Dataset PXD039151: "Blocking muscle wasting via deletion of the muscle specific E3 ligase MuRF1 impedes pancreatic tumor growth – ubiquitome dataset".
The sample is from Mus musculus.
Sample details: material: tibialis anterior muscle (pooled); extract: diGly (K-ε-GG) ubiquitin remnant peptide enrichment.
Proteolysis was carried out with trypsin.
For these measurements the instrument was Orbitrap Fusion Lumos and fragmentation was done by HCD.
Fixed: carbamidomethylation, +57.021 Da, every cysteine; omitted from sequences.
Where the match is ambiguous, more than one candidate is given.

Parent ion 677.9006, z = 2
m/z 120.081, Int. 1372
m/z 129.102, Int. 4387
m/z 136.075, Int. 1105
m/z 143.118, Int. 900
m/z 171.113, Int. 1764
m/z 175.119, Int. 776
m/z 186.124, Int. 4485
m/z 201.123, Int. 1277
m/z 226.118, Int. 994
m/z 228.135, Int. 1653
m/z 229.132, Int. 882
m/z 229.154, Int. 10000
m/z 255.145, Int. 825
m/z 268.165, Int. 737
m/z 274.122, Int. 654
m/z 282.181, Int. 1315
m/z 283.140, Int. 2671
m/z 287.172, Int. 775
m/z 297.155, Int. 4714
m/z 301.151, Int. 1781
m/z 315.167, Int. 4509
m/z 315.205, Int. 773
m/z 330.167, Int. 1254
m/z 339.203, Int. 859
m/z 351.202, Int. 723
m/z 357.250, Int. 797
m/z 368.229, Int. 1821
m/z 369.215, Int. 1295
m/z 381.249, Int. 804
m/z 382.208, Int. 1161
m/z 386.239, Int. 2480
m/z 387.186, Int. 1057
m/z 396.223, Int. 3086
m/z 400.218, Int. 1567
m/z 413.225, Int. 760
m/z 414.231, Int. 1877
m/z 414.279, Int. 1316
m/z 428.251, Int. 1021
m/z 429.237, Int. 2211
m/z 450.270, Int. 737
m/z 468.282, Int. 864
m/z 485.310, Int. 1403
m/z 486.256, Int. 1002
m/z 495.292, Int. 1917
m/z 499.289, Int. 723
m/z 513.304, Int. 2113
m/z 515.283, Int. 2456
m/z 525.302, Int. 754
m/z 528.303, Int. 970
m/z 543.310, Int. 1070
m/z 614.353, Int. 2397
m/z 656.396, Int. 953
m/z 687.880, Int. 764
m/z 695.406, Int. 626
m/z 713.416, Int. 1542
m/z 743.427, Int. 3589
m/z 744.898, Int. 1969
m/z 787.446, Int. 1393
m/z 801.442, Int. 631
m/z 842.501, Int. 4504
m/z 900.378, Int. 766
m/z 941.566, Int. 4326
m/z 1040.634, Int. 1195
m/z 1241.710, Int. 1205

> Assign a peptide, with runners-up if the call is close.
1. LGGSVVVSLEGKPL (confident, 99%)

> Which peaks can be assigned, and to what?
143.118 [a2+]; 171.113 [b2+]; 186.124 [int GK]; 201.123 [int SL]; 228.135 [b3+]; 229.154 [y2+]; 287.172 [a4+]; 297.155 [b4-H2O+]; 301.151 [int GGSV]; 315.167 [b4+]; 330.167 [int SLE]; 357.250 [y3+]; 386.239 [a5+]; 387.186 [int SLEG]; 396.223 [b5-H2O+]; 414.231 [b5+]; 428.251 [int LEGK]; 429.237 [int VSLE]; 485.310 [a6+]; 495.292 [b6-H2O+]; 513.304 [b6+]; 525.302 [y5-H2O+]; 543.310 [y5+]; 656.396 [y6+]; 743.427 [y7+]; 842.501 [y8+]; 941.566 [y9+]; 1040.634 [y10+]; 1241.710 [y13+]

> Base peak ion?
The peak at m/z 229.154 belongs to y2+, i.e. the last 2 residues (PL), charge 1+.